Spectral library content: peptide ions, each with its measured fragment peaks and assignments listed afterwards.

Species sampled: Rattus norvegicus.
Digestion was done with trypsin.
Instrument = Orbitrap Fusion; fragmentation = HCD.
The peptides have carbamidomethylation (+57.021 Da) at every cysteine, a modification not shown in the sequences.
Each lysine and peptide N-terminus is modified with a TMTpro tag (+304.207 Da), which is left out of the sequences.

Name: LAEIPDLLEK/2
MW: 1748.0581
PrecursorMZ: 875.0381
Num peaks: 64
120.081 113
155.081 29
175.119 86
179.170 29
183.149 45
201.087 25 int AE
213.087 92 int PD
230.170 197
232.177 29
233.180 82
248.194 26
304.231 50
305.214 312 tag ion
326.170 84 int IPD
339.202 32
388.287 73
390.303 218 a(1)
404.283 34
408.260 41
418.298 500 b(1)
436.254 59
451.304 26
451.320 384 y(1)
461.341 32 a(2)
489.335 264 b(2)
505.331 36
508.341 25
512.246 28
523.287 61
562.352 49 y(2)-H2O
568.297 37 int PDLLE
580.362 224 y(2)
590.384 108 a(3)
594.304 134
618.378 999 b(3)
677.361 61
693.447 107 y(3)
695.372 83
703.467 102 a(4)
707.389 50
714.401 39
722.104 31
722.139 30
731.462 375 b(4)
789.445 26
806.530 140 y(4)
821.432 28
824.429 33
842.440 69
858.470 25
861.483 25
862.489 26
914.467 47
935.476 36
943.541 102 b(6)
955.525 32
1000.599 27 y(6)-H2O
1018.609 294 y(6)
1056.628 25 b(7)
1131.691 48 y(7)
1156.594 28
1593.939 30
1594.940 32
1667.931 31
Probability: 99%

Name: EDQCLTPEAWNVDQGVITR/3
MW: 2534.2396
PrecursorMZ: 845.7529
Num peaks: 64
120.081 134
159.092 261 imm(W)
173.497 730
173.502 855
175.119 459 y(1)
199.108 410 int TP
215.139 190 int LT
227.103 796 int PE
230.170 323
244.093 218 int DQ
256.165 160
276.166 198 y(2)
298.140 557 int PEA
305.214 306 tag ion
339.175 245
347.688 333
372.167 126 int AWN
373.686 379
389.251 268 y(3)
419.191 212
420.241 195
434.257 474 b(1)
446.323 128
451.320 586
469.282 139
522.357 265
526.256 341
531.273 132 b(2)-H2O
545.340 454 y(5)
549.284 838 b(2)
566.309 246
649.346 166 a(3)
656.371 271 y(6)-NH3
673.398 999 y(6)
677.341 571 b(3)
694.366 144
746.364 525
747.932 213
750.408 154
756.655 126
758.905 132
788.426 509 y(7)
789.945 140
809.376 214 a(4)
814.471 302
837.372 803 b(4)
859.448 138
887.492 327 y(8)
922.460 170 a(5)
950.455 345 b(5)
952.448 129
994.589 232
1001.535 523 y(9)
1007.475 154
1012.512 128
1022.416 127
1033.491 129 b(6)-H2O
1051.504 506 b(6)
1181.565 132
1187.611 294 y(10)
1258.655 219 y(11)
1259.654 220 y(11) isotope
1387.693 134 y(12)
1484.745 519 y(13)
Probability: 99%

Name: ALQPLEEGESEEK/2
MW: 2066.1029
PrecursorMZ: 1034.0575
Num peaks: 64
136.076 274
173.499 296
175.119 79
226.118 72
230.170 213
232.177 47
233.180 127
258.108 44
262.151 466
305.214 244 tag ion
340.187 41 int PLE
348.256 156 a(1)
355.161 74
356.684 44
376.251 508 b(1)
388.288 110
392.246 87
412.200 71
451.320 344 y(1)
452.250 86
454.229 42
461.340 78 a(2)
476.230 153
489.335 338 b(2)
506.362 89
540.751 252
562.352 59 y(2)-H2O
579.378 49
580.362 143 y(2)
589.399 171 a(3)
617.393 475 b(3)
635.404 48
677.378 53
680.426 71
689.366 46
695.334 99
709.405 64 y(3)
795.452 57
796.436 107 y(4)
823.392 99
827.530 49 b(5)
922.478 86
924.496 56
951.449 62
957.578 43
968.966 64
977.469 212
977.971 999
982.499 111 y(6)
1080.495 100
1086.550 41
1086.616 48
1111.540 46 y(7)
1112.544 51 y(7) isotope
1243.561 49
1377.717 104
1450.721 90 y(10)
1451.723 223
1793.795 47
1794.800 78
1798.812 97
1907.967 41
1910.995 41
1912.994 74
Probability: 99%

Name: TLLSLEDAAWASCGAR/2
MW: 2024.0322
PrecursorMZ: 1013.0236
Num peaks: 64
120.081 83
125.060 70
158.093 57 y(1)-NH3
159.092 117 imm(W)
166.053 116
174.753 65
175.119 197 y(1)
183.149 91
204.087 64
227.102 128
230.170 168
233.180 91
286.151 63 y(3)-NH3
301.555 142
303.177 70 y(3)
305.214 201 tag ion
322.241 66
362.236 71
378.267 115 a(1)
388.251 60
406.262 501 b(1)
435.650 61
438.340 61
446.182 62 y(4)-NH3
451.319 224
491.352 137 a(2)
501.336 85 b(2)-H2O
519.346 420 b(2)
533.212 75 y(5)-NH3
550.240 74 y(5)
621.275 73 y(6)
632.429 241 b(3)
701.451 102 b(4)-H2O
719.461 178 b(4)
722.206 68
722.240 170
804.549 58
807.355 120 y(7)
819.464 63
846.464 110
878.393 120 y(8)
921.981 60
945.531 134
949.430 999 y(9)
991.751 61
1064.455 191 y(10)
1076.615 121 b(7)
1147.652 59 b(8)
1193.498 74 y(11)
1226.906 59
1306.582 80 y(12)
1393.614 280 y(13)
1506.700 90 y(14)
1619.781 130 y(15)
1720.812 62
1734.596 69
1837.484 60
1844.918 69
1850.880 73
1852.900 76
1864.902 251
1868.906 136
1869.922 248
2047.980 59
Probability: 99%